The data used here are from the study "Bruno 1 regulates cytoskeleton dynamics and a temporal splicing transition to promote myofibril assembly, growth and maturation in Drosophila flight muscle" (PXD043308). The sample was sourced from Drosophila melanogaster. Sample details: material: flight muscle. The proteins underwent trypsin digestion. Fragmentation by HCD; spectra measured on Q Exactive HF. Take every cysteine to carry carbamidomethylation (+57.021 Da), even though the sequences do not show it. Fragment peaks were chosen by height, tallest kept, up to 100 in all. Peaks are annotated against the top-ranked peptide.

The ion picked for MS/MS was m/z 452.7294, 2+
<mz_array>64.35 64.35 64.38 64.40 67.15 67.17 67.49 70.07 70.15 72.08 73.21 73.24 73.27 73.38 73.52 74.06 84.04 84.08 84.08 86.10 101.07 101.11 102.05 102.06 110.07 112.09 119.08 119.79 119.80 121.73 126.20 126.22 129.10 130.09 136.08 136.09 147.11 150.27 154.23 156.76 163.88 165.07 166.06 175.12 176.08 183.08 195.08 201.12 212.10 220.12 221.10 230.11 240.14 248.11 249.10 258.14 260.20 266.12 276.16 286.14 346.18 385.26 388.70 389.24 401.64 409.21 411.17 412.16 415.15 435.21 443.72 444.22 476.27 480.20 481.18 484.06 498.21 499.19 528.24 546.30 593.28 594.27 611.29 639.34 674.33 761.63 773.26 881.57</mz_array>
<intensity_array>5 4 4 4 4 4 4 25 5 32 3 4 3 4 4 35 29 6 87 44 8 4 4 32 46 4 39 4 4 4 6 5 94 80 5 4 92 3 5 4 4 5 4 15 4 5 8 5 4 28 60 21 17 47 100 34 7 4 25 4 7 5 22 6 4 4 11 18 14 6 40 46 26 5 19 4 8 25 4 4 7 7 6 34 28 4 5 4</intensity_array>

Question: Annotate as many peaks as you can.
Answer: 147.11 is y1 +K | 276.16 is y2 +E | 389.24 is y3 +L | 476.27 is y4 +S | 639.34 is y5 +Y | 388.70 is y6++ +H | 266.12 is b2 +QH | 129.10 is y1-H2O | 130.09 is y1-NH3 | 258.14 is y2-H2O | 248.11 is b2-H2O | 249.10 is b2-NH3 | 411.17 is b3-H2O | 412.16 is b3-NH3 | 498.21 is b4-H2O | 499.19 is b4-NH3 | 611.29 is b5-H2O | 101.07 is a1 | 443.72 is prec-H2O++ | 444.22 is prec-NH3++ | 201.12 is internal-SL | 84.04 is immonium E-H2O | 84.08 is immonium K-NH3 | 86.10 is immonium L/I | 101.11 is immonium K | 102.06 is immonium E | 110.07 is immonium H | 136.08 is immonium Y

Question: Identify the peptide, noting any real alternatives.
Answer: QHYSLEK 99%